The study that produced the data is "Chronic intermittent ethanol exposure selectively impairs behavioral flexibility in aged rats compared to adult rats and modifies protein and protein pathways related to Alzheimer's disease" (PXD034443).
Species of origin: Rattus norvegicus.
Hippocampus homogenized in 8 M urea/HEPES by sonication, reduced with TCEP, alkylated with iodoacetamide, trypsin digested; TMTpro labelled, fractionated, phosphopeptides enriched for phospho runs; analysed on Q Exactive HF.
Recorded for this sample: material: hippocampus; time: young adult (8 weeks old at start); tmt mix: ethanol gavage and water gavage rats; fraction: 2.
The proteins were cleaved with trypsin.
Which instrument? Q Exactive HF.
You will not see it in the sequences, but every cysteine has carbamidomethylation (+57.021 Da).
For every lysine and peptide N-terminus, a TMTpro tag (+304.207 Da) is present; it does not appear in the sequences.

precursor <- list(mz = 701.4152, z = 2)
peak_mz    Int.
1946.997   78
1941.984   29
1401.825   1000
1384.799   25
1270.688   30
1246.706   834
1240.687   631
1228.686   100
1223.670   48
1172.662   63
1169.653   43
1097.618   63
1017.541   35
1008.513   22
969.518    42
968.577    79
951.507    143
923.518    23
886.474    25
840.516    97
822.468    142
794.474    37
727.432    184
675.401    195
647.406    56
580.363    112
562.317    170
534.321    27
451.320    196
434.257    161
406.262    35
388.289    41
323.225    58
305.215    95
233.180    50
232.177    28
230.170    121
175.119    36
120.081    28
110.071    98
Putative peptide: ADALFEK (confidence 0.95)
Formula: C52[13C]14H106N10[15N]4O18 | Backbone bonds with an ion: 4 of 6 | Source protein: ALF transcription elongation factor 2 (Aff2, A0A0G2K1Y9) | Residues: 1087-1093 | Precursor neutral mass: 1400.816 Da | Residues the ladder does not order: A1-A3
Fragment assignments: y1 at 451.320, y2 at 580.363, y3 at 727.432, y4 at 840.516, b3 at 562.317, b4 at 675.401, b5 at 822.468, b6 at 951.507, a3 at 534.321, a4 at 647.406, a5 at 794.474, a6 at 923.518, precursor at 1401.825, imm F at 120.081, tag ion at 305.215